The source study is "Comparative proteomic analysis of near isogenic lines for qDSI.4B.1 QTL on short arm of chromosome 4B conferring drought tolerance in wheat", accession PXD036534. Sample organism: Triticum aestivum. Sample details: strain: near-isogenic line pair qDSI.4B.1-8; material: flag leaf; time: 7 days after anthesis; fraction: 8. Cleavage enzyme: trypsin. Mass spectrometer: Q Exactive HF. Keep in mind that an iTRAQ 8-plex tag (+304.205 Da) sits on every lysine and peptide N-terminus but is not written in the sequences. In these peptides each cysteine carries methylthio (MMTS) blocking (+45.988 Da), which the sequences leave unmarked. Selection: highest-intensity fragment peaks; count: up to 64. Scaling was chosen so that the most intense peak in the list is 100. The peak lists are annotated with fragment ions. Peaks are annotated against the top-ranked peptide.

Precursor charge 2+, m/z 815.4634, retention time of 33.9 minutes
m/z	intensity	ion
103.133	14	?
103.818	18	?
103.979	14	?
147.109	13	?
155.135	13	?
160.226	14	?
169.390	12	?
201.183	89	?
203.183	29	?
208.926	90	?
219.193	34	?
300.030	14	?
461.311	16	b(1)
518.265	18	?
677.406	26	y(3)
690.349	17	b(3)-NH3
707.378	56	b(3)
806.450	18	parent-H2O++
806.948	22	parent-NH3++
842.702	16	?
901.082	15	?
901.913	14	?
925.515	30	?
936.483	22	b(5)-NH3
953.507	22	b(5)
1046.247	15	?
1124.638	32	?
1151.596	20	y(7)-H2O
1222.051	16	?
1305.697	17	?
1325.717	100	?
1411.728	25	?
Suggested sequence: RMDFVPEK - 85%
PTMs: only the fixed ones | Theoretical neutral mass: 1628.9170 Da | Explained intensity: 25% | Bond coverage: 3 of 7